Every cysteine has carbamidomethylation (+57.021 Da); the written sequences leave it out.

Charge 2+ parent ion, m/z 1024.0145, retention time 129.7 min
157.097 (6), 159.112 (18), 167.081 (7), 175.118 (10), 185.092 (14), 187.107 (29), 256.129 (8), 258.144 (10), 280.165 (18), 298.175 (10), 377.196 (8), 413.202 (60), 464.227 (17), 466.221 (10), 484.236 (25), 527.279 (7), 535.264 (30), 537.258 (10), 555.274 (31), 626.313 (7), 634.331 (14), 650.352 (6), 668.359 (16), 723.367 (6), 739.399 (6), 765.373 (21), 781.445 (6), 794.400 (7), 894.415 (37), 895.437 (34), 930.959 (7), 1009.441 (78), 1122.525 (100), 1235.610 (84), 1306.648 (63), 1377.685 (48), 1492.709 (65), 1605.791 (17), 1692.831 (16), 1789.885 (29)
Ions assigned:
y1 175.12
y3 377.20
y4 464.23
y5 535.26
y6 634.33
y7 765.37
y8 894.42
y9 1009.44
y10 1122.53
y11 1235.61
y12 1306.65
y13 1377.69
y14 1492.71
y15 1605.79
y16 1692.83
y17 1789.89
y17^2 895.44
y18^2 930.96
b2 187.11
b3 258.14
b8-H2O 723.37
b9-H2O 794.40
a2 159.11
int PS-CO 157.10
int PS-H2O 167.08
int PS 185.09
int APS 256.13
int PSL-H2O 280.17
int PSL 298.18
int PSLD 413.20
int PSLDA 484.24
int PSLDAA 555.27
Ranking:
  SVAPSLDAALLDEMVASMAR (confidence 0.99)
Formula: C86H147N23O30S2 | Precursor mass error: +0.9 ppm | Matched intensity: 93% | Bonds covered: 17 of 19 | From protein: Outer membrane protein assembly factor BamC (PA1011, Q9I4W2) | Position in protein: 208-227 | Observed mass: 2046.014 Da | Residues whose order the peaks leave open: S1-V2, M18-A19

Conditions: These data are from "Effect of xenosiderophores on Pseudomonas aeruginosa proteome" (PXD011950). The sample was obtained from Pseudomonas aeruginosa PAO1. Experimental condition: strain: PAO1; material: cell lysate; medium: iron-starvation medium. Digestion of the proteins employed trypsin. Mass spectrometer: Q Exactive.